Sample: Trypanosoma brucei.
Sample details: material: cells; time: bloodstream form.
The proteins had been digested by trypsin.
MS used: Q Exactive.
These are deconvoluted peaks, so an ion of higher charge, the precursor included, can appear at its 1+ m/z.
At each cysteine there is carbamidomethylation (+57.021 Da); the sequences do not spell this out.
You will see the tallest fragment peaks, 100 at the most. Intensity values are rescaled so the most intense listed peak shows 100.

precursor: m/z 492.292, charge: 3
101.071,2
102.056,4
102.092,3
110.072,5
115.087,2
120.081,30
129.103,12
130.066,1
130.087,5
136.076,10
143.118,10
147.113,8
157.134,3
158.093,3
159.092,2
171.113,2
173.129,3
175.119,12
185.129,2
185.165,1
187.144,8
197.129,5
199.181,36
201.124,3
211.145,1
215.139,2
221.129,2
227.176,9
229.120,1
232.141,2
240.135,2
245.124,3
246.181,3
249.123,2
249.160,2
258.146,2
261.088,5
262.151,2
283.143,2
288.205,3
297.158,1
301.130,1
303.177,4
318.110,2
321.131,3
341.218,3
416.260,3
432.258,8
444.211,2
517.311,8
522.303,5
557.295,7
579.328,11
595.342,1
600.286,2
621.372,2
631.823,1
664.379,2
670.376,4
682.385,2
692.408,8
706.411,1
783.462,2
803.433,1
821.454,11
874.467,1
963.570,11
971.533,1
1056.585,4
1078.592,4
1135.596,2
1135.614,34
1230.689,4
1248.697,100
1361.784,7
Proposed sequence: LIIGDK[Methyl]EIFGISR, likely / LIIGD[Methyl]KEIFGISR, long shot
The peaks do not settle the modification site.
Protein match: Bifunctional ligase/repressor BirA (birA, P06709)
Labelled peaks for the first candidate: 102.056 E immonium; 120.081 F immonium; 143.118 internal IG-CO; 158.093 y1-NH3; 171.113 internal IG; 173.129 internal IS-CO; 175.119 y1; 199.181 a2; 201.124 internal IS; 227.176 b2; 245.124 y2-NH3; 258.146 internal DK[Methyl]; 262.151 y2; 432.258 y4; 444.211 internal GDK[Methyl]E; 579.328 y5; 692.408 y6; 783.462 b7; 821.454 y7; 963.570 y8; 1078.592 y9; 1135.614 y10; 1230.689 y11-H2O; 1248.697 y11; 1361.784 y12